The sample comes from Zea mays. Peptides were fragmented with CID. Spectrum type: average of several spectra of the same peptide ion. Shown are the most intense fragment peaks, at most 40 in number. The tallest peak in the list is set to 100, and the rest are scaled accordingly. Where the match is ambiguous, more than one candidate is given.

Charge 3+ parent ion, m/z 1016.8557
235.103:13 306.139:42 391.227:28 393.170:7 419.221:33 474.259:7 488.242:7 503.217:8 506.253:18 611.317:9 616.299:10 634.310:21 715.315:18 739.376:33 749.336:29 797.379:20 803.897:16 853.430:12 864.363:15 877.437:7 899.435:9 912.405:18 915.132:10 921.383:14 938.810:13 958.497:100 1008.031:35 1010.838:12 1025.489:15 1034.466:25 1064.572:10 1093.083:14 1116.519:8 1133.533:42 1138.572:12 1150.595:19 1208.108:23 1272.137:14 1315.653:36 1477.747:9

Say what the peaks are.
474.259  y(4)
611.317  y(5) +H
797.379  y(7) +GE
912.405  y(8) +D
1025.489  y(9) +L
1138.572  y(10) +L
1477.747  y(13) +PEI
739.376  y(13)^2+
803.897  y(14)^2+ +E
853.430  y(15)^2+ +V
958.497  y(17)^2+ +PI
1008.031  y(18)^2+ +V
1064.572  y(19)^2+ +L
1093.083  y(20)^2+ +G
1150.595  y(21)^2+ +N[+0.9840]
1208.108  y(22)^2+ +D
1272.137  y(23)^2+ +Q
1315.653  y(24)^2+ +S
915.132  y(25)^3+ +I
938.810  y(26)^3+ +A
235.103  b(2) +YA
306.139  b(3) +A
419.221  b(4) +I
506.253  b(5) +S
634.310  b(6) +Q
749.336  b(7) +D
864.363  b(8) +N[+0.9840]
921.383  b(9) +G
1034.466  b(10) +L
1133.533  b(11) +V
488.242  b(5)-H2O
616.299  b(6)-H2O
391.227  a(4)
1010.838  precursor-H2O^3+

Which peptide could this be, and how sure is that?
YAAISQDN[+0.9840]GLVPIVEPEILLDGEHGIER - 99%